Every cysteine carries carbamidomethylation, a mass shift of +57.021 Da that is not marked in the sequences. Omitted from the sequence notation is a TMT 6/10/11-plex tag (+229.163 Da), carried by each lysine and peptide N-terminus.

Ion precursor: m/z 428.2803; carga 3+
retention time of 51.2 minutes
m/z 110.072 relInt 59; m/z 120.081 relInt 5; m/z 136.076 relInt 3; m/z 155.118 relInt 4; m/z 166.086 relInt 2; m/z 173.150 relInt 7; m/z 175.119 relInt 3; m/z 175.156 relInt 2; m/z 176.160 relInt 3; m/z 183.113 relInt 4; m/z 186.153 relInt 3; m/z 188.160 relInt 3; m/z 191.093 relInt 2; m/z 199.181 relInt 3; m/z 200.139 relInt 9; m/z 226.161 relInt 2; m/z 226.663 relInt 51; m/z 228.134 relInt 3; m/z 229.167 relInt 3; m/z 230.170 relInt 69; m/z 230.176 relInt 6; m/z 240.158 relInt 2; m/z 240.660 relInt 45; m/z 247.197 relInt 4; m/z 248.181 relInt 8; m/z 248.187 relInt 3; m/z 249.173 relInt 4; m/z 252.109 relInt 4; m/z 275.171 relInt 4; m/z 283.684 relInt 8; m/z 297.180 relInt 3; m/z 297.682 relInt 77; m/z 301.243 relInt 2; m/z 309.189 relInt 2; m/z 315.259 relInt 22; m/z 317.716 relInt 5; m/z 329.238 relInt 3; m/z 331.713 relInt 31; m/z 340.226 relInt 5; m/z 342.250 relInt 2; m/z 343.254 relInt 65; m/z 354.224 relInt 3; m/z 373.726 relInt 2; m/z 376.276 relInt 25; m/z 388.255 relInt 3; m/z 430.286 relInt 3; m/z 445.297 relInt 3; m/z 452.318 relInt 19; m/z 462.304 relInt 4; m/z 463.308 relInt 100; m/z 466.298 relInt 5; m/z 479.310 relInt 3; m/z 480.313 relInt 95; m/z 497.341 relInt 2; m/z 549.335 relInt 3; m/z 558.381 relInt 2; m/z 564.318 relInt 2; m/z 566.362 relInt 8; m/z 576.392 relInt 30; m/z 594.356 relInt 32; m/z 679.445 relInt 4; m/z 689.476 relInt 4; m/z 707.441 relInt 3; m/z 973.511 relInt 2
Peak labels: 463.308 -> y2; 480.313 -> b2; 297.682 -> b3++; 230.170 -> whole tag; 343.254 -> b1; 110.072 -> Imm-H; 240.660 -> b2++; 594.356 -> b3; 576.392 -> y3; 376.276 -> y1; 315.259 -> a1; 452.318 -> a2; 200.139 -> int(NL-CO); 566.362 -> a3; 252.109 -> int(HN); 462.304 -> b2-H2O; 679.445 -> a4; 689.476 -> y4; 354.224 -> b4++; 707.441 -> b4; 445.297 -> y2-H2O; 228.134 -> int(NL); 558.381 -> y3-H2O
Suggested sequence: LHNLISK (confidence 99%)
PTMs: only the fixed ones
Cleavages seen: 6 of 6
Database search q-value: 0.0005
Observed mass: 1281.819 Da
Residues whose order the peaks leave open: none

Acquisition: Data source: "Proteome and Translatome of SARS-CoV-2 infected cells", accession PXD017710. Species of origin: Homo sapiens. The protease here was trypsin. Fragmentation: HCD; instrument: Q Exactive HF.